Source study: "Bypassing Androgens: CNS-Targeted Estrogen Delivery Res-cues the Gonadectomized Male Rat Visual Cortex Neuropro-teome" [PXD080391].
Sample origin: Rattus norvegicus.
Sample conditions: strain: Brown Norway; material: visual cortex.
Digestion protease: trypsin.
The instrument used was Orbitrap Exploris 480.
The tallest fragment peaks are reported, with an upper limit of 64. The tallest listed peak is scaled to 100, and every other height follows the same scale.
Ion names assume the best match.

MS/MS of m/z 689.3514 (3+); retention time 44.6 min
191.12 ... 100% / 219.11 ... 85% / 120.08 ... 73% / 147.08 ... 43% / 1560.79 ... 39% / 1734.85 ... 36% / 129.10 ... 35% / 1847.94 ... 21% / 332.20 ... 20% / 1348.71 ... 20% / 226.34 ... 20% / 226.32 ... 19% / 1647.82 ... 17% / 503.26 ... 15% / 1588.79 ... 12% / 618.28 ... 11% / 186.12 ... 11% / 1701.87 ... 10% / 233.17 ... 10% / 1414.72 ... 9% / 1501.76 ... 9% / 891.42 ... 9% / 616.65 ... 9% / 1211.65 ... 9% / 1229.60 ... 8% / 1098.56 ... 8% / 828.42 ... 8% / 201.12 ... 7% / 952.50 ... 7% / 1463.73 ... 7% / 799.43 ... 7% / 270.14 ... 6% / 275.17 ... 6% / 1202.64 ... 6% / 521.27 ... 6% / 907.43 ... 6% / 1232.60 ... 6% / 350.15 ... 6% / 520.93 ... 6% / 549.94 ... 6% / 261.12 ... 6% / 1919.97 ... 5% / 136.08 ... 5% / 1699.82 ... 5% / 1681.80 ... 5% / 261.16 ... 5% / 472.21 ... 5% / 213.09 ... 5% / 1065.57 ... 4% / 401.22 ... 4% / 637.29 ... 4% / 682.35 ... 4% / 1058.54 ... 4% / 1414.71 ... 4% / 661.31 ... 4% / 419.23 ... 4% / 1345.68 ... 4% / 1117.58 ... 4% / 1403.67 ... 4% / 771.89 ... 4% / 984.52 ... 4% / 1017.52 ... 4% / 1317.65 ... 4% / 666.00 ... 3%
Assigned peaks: y1 = 147.08, y2 = 275.17, y5 = 503.26, y6 = 618.28, y8 = 828.42, y9 = 984.52, y10 = 1098.56, y11 = 1211.65, y12 = 1348.71, y13 = 1463.73, y14 = 1560.79, y15 = 1647.82, y17 = 1847.94, y17^3 = 616.65, b2 = 219.11, b3 = 332.20, b4 = 419.23, b16 = 1734.85, b18 = 1919.97, y14-H2O^2 = 771.89, b4-H2O = 401.22, a2 = 191.12, int. GK = 186.12, int. LS = 201.12, int. PD = 213.09, int. FL-CO = 233.17, int. FL = 261.16, int. PDH = 350.15, imm(F) = 120.08
Top hit: AFLSSPDHLNRPIN[+0.9840]GNGKQ
Confidence: 0.95
Calculated mass: 2065.0341 Da; Error: -0.8 ppm; Backbone bonds with an ion: 15 of 18; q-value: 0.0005